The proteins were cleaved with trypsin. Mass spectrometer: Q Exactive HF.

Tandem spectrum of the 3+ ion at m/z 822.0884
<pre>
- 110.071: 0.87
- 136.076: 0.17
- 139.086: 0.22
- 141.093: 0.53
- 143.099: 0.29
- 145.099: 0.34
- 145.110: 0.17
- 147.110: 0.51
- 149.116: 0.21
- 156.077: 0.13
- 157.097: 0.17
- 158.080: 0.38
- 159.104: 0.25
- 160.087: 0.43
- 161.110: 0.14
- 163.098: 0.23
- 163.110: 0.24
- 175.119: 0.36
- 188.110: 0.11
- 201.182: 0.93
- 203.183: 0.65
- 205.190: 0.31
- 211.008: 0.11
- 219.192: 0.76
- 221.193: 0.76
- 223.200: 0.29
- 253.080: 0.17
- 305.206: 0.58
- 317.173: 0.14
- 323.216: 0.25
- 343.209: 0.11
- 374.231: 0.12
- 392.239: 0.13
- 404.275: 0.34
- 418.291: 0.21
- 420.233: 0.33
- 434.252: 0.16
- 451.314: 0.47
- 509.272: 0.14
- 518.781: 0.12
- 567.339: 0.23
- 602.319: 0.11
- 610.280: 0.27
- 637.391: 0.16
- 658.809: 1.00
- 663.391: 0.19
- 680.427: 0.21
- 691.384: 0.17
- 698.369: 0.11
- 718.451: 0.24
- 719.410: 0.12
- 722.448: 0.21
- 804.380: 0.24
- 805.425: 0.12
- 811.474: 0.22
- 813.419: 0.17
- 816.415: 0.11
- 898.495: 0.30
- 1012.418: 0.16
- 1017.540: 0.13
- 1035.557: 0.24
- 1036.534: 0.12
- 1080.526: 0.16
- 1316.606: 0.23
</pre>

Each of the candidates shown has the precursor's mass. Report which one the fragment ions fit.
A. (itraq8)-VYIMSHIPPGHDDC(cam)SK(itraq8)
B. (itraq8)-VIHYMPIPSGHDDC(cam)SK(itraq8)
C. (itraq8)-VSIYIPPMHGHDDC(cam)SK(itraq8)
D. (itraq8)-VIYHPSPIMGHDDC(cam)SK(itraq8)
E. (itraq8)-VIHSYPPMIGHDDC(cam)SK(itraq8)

It's A: (itraq8)-VYIMSHIPPGHDDC(cam)SK(itraq8).

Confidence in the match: confident
Ion assignments:
658.809 → y9++
110.071 → immonium H
451.314 → y1
404.275 → b1
898.495 → b5
610.280 → y8++
1035.557 → b6
567.339 → b2
1316.606 → y9
811.474 → b4
680.427 → b3
691.384 → b10-H2O++
813.419 → y4
136.076 → immonium Y
509.272 → b6-H2O++
1017.540 → b6-H2O
816.415 → precursor-NH3+++
698.369 → y3